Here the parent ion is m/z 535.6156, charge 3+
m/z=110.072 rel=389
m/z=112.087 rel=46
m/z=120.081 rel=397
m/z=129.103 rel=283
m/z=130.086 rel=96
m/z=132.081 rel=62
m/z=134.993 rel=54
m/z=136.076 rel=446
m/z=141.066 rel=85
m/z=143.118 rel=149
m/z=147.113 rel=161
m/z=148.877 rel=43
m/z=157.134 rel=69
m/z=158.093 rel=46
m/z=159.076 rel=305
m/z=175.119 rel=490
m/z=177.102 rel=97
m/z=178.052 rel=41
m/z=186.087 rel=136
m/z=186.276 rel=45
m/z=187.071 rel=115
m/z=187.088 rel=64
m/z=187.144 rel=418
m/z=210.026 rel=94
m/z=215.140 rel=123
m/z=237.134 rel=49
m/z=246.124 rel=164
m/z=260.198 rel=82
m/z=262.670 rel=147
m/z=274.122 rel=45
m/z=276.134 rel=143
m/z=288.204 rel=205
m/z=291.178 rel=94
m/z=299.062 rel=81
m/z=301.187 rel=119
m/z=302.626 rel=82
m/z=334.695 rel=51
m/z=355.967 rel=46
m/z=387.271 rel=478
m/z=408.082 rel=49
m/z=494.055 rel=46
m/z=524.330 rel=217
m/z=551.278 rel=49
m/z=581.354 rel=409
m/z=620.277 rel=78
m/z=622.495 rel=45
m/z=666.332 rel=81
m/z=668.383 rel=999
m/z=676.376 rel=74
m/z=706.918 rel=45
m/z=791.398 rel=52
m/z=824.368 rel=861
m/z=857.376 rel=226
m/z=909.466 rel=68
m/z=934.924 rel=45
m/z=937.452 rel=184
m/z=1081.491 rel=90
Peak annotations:
mz,ion
175.12,y1
288.20,y2
387.27,y3
524.33,y4
262.67,y4²⁺
581.35,y5
291.18,y5²⁺
668.38,y6
334.70,y6²⁺
186.09,b2
620.28,b5
824.37,b7
937.45,b8
158.09,a2
237.13,HV internal
110.07,imm(H)
112.09,imm(R-NH3)
120.08,imm(F)
136.08,imm(Y)
Likeliest peptide: ANYRDFGLSGHVLR (99%)
Precursor mass error: +1.9 ppm
Explained intensity: 59%
Bond coverage: 9 of 13
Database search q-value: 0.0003
Observed mass: 1603.825 Da
Residues whose order the peaks leave open: A1-N2, Y3-D5, F6-G7

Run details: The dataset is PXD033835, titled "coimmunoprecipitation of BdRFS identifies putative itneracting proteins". Derived from Brachypodium distachyon. Conditions of this sample: material: leaf; health: healthy; extract: co-immunoprecipitation eluate, in-gel trypsin digest. Digestion enzyme: trypsin. The experiment used Q Exactive HF as its mass spectrometer. Fragment m/z values are singly charged equivalents where a charge could be assigned, and as recorded otherwise.